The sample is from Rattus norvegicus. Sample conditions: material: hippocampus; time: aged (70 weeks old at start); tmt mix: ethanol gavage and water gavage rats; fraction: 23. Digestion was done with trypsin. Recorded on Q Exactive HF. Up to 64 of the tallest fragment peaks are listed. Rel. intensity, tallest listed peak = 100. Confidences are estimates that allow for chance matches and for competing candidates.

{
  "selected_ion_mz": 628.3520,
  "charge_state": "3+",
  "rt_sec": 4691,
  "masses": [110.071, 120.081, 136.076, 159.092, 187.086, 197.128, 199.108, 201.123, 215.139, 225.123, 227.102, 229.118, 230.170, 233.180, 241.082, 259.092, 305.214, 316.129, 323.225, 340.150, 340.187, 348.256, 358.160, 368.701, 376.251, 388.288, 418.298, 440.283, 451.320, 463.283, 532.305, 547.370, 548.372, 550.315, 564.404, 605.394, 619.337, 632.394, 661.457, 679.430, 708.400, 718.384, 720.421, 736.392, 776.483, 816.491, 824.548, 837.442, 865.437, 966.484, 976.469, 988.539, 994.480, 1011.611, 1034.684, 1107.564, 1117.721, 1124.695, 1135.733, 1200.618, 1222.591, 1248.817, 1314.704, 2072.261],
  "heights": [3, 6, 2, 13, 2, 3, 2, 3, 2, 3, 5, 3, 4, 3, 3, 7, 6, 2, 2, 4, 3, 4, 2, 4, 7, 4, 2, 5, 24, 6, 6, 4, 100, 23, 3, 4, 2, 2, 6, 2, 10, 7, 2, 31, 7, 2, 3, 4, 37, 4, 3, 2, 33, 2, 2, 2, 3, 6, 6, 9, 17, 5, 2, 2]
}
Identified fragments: 451.320 [y1 +K[TMTpro]], 548.372 [y2 +P], 661.457 [y3 +L], 776.483 [y4 +D], 376.251 [b1 +[TMTpro]-A], 463.283 [b2 +S], 550.315 [b3 +S], 736.392 [b4 +W], 865.437 [b5 +E], 994.480 [b6 +E], 1107.564 [b7 +L], 1222.591 [b8 +D], 532.305 [b3-H2O], 718.384 [b4-H2O], 976.469 [b6-H2O], 348.256 [a1], 708.400 [a4], 837.442 [a5], 966.484 [a6], 201.123 [internal-LD-CO], 229.118 [internal-LD], 241.082 [internal-EE-H2O], 259.092 [internal-EE], 316.129 [internal-WE], 340.150 [internal-ELD-H2O], 358.160 [internal-ELD], 159.092 [imm(W)], 305.214 [intact tag]
Leading candidate: [TMTpro]-ASSWEELDLPK[TMTpro] - 99%
PTMs: a TMTpro tag on the N-terminus and a TMTpro tag on K11
Molecular formula: C73[13C]14H137N15[15N]4O26
Monoisotopic mass: 1882.0333 Da
Mass error: +0.4 ppm
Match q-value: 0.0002
Protein match: Choline O-acetyltransferase (Chat, P32738)
Location: 15-25
Precursor neutral mass: 1882.034 Da
Order not shown by the fragments: none